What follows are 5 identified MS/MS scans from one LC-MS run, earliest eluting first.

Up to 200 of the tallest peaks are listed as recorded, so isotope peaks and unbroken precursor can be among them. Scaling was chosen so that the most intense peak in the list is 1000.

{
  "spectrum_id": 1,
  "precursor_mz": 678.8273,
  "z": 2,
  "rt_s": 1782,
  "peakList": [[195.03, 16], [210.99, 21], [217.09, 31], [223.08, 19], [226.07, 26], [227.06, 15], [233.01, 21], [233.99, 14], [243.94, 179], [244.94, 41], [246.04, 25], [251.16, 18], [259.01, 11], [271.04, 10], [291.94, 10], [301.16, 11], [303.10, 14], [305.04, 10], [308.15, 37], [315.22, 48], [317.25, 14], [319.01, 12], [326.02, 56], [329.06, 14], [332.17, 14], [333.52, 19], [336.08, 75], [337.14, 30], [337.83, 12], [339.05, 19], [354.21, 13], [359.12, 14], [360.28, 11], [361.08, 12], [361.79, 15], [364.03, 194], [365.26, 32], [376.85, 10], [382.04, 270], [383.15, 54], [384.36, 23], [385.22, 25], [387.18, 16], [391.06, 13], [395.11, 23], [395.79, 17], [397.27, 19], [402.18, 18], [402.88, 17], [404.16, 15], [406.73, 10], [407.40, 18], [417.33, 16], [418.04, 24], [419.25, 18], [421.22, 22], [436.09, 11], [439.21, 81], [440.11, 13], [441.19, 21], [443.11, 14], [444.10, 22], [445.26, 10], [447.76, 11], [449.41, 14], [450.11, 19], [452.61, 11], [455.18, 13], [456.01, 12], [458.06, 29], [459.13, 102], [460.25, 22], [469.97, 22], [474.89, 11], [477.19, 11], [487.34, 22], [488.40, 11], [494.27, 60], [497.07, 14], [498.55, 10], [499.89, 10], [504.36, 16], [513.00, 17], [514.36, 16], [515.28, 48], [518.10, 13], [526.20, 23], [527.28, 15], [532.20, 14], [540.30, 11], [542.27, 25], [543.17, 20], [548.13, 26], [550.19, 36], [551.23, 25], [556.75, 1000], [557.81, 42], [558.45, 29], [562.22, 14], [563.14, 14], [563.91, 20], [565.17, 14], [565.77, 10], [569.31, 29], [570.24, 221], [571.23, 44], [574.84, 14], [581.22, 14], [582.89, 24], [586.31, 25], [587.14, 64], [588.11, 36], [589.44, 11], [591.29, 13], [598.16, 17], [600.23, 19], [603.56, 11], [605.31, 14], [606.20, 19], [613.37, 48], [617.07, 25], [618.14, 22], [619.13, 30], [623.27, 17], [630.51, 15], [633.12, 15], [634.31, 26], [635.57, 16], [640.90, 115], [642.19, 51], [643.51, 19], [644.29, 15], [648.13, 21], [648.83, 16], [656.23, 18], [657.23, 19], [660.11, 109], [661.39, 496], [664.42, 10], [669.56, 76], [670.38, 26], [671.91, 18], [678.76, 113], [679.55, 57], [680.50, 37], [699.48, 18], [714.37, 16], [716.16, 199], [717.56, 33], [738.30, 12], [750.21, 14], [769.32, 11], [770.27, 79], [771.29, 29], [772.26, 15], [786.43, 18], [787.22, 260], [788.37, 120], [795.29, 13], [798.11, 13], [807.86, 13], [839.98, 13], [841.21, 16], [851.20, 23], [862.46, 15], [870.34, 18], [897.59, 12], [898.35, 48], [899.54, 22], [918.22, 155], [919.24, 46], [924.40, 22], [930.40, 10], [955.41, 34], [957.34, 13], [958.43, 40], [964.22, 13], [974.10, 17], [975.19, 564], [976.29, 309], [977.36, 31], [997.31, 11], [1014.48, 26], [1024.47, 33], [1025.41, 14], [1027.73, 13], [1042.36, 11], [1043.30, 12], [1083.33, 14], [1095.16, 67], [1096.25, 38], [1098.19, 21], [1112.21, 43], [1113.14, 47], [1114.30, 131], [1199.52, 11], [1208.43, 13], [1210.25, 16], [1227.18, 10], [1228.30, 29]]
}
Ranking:
1) MLHGMAEQGSAPK, probability 99%
Modifications: none; Formula: C56H93N17O18S2; Monoisotopic mass: 1355.6326 Da; Mass error: +5.5 ppm
Peak annotations: y2 (243.94), y3 (315.22), y5 (459.13), y6 (587.14), y7 (716.16), y8 (787.22), y9 (918.22), y10 (975.19), y11^2+ (556.75), b3 (382.04), b4 (439.21), b5 (570.24), b6 (640.90), b8 (898.35), y2-H2O (226.07), b3-H2O (364.03), a2 (217.09), b3 iso1 (383.15), b4 iso1 (440.11), y5 iso1 (460.25), b5 iso1 (571.23), y8 iso1 (788.37), b8 iso1 (899.54), y9 iso1 (919.24), y10 iso1 (976.29)

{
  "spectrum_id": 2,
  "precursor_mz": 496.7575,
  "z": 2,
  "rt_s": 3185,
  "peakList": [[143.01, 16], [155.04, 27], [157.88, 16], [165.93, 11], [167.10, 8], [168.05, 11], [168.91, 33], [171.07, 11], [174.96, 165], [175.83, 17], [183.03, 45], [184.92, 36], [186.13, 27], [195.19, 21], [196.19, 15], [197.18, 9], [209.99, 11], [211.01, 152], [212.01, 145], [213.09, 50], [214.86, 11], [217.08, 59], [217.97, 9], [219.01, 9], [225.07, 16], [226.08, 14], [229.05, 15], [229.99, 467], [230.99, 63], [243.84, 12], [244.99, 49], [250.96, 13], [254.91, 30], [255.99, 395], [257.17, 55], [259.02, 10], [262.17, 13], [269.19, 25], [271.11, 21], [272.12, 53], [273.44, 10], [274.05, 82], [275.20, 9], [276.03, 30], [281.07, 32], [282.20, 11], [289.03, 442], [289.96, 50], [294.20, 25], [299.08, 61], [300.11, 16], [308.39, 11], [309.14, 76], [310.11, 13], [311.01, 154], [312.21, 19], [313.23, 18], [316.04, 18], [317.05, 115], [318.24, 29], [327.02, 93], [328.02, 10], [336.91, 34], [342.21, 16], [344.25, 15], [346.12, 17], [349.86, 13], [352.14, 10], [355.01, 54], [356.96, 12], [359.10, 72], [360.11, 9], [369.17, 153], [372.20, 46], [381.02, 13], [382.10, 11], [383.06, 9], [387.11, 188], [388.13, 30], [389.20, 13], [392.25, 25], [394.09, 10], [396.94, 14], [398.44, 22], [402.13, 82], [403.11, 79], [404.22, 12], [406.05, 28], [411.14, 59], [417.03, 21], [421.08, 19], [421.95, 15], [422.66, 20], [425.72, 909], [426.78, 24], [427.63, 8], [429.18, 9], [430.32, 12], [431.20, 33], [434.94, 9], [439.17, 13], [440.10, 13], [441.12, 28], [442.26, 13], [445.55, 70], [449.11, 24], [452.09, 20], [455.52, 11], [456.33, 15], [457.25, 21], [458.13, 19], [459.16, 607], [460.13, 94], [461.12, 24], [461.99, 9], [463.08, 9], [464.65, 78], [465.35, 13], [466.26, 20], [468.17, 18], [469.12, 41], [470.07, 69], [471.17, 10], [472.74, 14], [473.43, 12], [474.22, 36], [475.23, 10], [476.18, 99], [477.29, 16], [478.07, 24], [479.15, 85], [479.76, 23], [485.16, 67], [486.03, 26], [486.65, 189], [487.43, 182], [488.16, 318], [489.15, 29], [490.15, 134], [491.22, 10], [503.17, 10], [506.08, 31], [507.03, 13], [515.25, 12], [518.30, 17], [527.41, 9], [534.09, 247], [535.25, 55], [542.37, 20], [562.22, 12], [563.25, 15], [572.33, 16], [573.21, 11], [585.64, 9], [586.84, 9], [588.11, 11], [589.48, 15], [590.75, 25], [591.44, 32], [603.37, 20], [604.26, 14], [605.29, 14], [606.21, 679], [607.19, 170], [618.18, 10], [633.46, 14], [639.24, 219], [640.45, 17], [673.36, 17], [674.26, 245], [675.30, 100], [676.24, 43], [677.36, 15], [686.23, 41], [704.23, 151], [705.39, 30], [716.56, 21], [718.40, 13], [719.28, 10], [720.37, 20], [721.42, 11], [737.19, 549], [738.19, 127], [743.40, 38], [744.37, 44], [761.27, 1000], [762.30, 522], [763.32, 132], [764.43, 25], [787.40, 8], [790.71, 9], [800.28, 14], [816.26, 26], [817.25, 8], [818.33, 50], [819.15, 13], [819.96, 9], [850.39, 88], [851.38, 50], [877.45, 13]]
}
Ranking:
1) AALMM[+15.9949]GINR, probability 98%
Modifications: oxidation on M5; Formula: C40H73N13O12S2; Monoisotopic mass: 991.4943 Da; Mass error: +6.2 ppm
Peak annotations: y1 (174.96), y2 (289.03), y3 (402.13), y4 (459.16), y4^2+ (229.99), y5 (606.21), y6 (737.19), y7 (850.39), y7^2+ (425.72), b3 (255.99), b4 (387.11), b5 (534.09), b7 (704.23), b8 (818.33), b7-H2O (686.23), y6^2+ or b4-H2O (369.17), b4 iso1 (388.13), y4 iso1 (460.13), b5 iso1 (535.25), y5 iso1 (607.19), b7 iso1 (705.39), y6 iso1 (738.19), b8 iso1 (819.15), y7 iso1 (851.38)

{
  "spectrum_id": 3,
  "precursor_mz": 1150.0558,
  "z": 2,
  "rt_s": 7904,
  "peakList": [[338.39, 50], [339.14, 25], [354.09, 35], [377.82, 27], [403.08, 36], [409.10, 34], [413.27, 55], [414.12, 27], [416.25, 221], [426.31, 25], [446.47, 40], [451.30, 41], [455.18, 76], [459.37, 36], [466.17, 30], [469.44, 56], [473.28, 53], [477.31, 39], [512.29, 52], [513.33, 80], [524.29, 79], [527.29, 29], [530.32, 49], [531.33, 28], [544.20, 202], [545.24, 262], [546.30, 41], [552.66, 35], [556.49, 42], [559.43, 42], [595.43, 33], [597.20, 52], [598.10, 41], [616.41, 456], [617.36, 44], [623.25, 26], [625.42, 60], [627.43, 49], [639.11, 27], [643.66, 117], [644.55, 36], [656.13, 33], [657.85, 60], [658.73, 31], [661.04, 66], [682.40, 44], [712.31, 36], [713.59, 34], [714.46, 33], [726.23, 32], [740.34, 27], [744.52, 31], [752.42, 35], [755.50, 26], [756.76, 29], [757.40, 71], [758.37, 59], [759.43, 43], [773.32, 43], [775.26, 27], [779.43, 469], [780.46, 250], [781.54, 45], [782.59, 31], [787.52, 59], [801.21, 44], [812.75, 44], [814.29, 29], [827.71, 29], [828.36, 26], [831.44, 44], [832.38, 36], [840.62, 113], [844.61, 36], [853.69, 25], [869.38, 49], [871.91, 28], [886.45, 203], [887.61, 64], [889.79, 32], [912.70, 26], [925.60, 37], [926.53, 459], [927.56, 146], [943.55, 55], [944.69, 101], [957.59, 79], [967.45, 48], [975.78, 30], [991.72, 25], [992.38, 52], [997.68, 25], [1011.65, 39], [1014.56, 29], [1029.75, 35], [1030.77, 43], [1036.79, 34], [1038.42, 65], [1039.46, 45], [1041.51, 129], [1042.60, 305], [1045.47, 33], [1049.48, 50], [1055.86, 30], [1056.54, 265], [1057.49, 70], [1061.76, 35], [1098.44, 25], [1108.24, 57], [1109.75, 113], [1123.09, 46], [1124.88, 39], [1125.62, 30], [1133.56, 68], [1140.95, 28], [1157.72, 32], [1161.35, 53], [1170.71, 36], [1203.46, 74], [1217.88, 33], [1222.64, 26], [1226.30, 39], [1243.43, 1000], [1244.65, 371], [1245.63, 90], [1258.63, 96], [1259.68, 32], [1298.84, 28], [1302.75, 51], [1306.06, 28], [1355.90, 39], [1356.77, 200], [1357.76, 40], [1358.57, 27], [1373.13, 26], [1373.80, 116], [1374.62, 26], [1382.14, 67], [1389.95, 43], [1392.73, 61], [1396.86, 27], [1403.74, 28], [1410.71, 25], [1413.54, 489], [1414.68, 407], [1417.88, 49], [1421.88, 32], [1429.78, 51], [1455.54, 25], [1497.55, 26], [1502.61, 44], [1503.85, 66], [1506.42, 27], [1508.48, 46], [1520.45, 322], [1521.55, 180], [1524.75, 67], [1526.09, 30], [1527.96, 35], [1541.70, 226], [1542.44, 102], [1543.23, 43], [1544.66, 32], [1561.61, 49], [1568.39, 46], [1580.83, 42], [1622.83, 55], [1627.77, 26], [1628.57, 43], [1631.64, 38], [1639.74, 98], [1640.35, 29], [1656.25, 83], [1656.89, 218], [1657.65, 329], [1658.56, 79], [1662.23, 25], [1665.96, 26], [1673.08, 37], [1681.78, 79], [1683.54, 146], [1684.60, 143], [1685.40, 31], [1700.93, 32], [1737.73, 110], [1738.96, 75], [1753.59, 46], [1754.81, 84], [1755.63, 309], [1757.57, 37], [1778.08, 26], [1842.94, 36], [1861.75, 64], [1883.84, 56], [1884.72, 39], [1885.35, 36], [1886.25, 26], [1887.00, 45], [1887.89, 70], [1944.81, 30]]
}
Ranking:
1) VAEIMVDQGLSDDFYAEQLR, probability 99%
Modifications: none; Formula: C100H155N25O35S; Monoisotopic mass: 2298.0838 Da; Mass error: +5.8 ppm
Peak annotations: y3 (416.25), y4 (545.24), y5 (616.41), y6 (779.43), y7 (926.53), y8 (1041.51), y10 (1243.43), y11 (1356.77), y12 (1413.54), y13 (1541.70), y14 (1656.89), y15 (1755.63), b4 (413.27), b5 (544.20), b8 (886.45), b9 (943.55), b10 (1056.54), b12 (1258.63), b13 (1373.80), b14 (1520.45), b15 (1683.54), b16 (1754.81), b17 (1883.84), y14-NH3 (1639.74), b6-H2O (625.42), b7-H2O (740.34), b11-H2O (1125.62), b16-NH3 or y15-H2O (1737.73), y4 iso1 (546.30), y5 iso1 (617.36), y6 iso1 (780.46), b8 iso1 (887.61), y7 iso1 (927.56), b10 iso1 (1057.49), b12 iso1 (1259.68), y11 iso1 (1357.76), b13 iso1 (1374.62), y12 iso1 (1414.68), b14 iso1 (1521.55), b15 iso1 (1684.60), b17 iso1 (1884.72)

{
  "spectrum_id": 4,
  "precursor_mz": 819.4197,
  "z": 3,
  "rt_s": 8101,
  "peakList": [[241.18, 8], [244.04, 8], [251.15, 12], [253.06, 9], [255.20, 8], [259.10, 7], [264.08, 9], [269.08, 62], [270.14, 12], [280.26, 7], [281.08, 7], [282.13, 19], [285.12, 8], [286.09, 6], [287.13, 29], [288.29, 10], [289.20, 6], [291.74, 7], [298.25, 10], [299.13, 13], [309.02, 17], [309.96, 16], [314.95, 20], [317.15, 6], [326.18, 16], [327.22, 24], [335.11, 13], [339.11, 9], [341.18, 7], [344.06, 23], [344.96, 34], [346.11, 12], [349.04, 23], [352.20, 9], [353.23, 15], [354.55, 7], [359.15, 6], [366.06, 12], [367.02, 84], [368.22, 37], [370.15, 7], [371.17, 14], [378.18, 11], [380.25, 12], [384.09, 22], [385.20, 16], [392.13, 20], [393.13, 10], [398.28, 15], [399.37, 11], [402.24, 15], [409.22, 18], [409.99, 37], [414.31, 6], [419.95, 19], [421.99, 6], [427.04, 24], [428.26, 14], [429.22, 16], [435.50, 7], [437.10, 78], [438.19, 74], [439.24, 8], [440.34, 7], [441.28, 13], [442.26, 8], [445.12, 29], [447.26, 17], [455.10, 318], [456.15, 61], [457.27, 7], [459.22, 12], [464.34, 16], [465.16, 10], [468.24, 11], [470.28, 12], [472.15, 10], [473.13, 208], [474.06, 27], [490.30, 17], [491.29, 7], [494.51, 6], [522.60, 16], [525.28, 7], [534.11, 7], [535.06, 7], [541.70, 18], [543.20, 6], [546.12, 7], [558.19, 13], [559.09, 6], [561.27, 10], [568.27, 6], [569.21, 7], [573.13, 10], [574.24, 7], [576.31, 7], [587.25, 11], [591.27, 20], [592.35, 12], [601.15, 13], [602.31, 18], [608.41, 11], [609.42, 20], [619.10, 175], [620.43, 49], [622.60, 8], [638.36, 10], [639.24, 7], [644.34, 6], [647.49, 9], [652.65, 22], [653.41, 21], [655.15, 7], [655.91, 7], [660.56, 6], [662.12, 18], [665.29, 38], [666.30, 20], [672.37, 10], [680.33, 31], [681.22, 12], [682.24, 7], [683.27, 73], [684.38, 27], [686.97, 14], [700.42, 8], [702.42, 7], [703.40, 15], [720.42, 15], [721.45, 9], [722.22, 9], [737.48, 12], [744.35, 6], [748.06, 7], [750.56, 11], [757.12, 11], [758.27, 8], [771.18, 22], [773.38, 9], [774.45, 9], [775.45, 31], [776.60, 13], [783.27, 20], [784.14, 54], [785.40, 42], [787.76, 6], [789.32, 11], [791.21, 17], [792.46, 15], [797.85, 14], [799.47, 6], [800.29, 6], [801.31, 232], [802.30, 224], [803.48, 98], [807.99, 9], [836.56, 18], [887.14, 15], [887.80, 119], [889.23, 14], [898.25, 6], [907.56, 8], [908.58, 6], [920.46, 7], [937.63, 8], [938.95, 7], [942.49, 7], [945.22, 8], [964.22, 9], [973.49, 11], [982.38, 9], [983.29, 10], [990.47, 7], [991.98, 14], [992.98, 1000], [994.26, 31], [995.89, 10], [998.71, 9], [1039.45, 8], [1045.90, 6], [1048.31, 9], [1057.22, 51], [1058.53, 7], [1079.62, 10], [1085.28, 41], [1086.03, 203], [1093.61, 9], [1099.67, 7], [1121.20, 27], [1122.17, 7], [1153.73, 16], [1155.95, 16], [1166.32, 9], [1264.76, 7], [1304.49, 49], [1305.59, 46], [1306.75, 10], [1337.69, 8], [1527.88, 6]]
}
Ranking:
1) GASAGEPIPMAGIPYHAVENYLAK, probability 90%
Modifications: none; Formula: C111H170N28O33S; Monoisotopic mass: 2455.2206 Da; Mass error: +6.8 ppm
Peak annotations: y11 (1304.49), y16^2+ (887.80), y18^2+ (992.98), y19^2+ (1057.22), y20^2+ (1086.03), y21^2+ (1121.20), b4 (287.13), b5 (344.06), b6 (473.13), b8 (683.27), b16^2+ (775.45), b4-H2O (269.08), b6-H2O (455.10), b8-H2O (665.29), b6-H2O iso1 (456.15), b6 iso1 (474.06), b8-H2O iso1 (666.30), b8 iso1 (684.38), y11 iso1 (1305.59)

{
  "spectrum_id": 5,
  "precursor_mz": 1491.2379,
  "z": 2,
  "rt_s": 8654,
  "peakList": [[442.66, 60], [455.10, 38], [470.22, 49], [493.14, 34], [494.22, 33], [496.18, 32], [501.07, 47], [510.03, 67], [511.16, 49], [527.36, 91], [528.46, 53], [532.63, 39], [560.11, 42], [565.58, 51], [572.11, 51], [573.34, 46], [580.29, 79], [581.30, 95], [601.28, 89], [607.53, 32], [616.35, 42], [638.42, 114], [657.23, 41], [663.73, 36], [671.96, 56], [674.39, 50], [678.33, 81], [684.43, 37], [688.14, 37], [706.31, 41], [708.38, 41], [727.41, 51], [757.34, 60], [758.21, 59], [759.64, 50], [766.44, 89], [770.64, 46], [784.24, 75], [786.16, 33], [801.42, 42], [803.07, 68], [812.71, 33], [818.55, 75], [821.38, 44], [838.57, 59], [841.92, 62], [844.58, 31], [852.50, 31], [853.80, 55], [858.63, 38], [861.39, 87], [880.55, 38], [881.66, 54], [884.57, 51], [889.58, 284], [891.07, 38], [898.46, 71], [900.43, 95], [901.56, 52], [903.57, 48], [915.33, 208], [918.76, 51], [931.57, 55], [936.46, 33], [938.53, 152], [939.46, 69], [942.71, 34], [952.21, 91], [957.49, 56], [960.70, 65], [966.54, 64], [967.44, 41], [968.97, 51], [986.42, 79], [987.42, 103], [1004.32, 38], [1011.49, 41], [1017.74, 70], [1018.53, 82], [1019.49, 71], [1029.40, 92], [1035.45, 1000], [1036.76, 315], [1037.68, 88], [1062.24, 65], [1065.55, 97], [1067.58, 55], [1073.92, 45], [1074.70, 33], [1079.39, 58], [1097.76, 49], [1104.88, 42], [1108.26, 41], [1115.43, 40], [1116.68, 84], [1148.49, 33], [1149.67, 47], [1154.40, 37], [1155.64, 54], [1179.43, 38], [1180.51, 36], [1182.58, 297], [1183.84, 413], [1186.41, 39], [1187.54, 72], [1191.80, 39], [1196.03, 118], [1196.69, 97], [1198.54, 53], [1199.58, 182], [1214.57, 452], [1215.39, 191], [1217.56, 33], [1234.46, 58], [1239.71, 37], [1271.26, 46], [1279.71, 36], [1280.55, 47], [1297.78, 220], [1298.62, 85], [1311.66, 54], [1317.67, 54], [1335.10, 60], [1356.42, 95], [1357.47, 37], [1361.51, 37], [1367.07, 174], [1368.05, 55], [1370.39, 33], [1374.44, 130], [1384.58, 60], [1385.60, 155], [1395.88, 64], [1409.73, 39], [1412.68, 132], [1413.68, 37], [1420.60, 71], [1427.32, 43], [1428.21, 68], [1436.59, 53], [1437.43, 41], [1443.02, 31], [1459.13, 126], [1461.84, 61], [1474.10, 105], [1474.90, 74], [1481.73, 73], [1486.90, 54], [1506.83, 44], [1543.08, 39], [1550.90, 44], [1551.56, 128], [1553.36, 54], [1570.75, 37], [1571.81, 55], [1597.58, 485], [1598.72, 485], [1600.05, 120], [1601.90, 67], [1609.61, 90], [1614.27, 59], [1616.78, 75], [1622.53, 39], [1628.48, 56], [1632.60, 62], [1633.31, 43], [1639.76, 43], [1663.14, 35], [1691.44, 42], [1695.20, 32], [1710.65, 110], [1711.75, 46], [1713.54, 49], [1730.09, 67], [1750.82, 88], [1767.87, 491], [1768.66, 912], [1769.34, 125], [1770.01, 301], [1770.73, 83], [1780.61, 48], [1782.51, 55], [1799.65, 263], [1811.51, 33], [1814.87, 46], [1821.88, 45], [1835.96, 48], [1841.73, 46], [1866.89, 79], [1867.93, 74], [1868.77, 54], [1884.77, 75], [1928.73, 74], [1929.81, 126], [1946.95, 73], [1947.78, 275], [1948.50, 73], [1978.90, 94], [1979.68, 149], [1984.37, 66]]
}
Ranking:
1) EGQPGEWMSLVGLNADDFPPANEPVIAK, probability 90%
Modifications: none; Formula: C133H201N33O43S; Monoisotopic mass: 2980.4277 Da; Mass error: +11.3 ppm
Peak annotations: y5 (527.36), y9 (938.53), y10 (1035.45), y11 (1182.58), y12 (1297.78), y13 (1412.68), y15 (1597.58), y16 (1710.65), y17 (1767.87), y18 (1866.89), b7 (784.24), b8 (915.33), b10 (1115.43), b11 (1214.57), b13 (1384.58), b17 (1799.65), b18 (1946.95), y6-H2O (638.42), y10-NH3 (1018.53), y17-NH3 (1750.82), y22-H2O^2+ (1183.84), b6-H2O (580.29), b6-NH3 (581.30), b7-H2O (766.44), b11-H2O (1196.69), b14-NH3 (1481.73), b15-H2O (1551.56), b18-NH3 (1929.81), y9 iso1 (939.46), b11 iso1 (1215.39), y12 iso1 (1298.62), y13 iso1 (1413.68), y15 iso1 (1598.72), y16 iso1 (1711.75), y18 iso1 (1867.93)

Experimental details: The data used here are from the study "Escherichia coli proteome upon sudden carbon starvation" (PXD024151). The sample originates from Escherichia coli. The study compares the proteome of Escherichia coli in exponential growth in LB with cells that were suddenly shifted to carbon-free M9 salts for 4 hours. Each condition has two biological replicates, analysed label-free. The proteins were cleaved with trypsin. The fragmentation method was CID, and the measurements were made on LTQ Orbitrap Elite. Expect fragment mass errors of up to 0.5 m/z.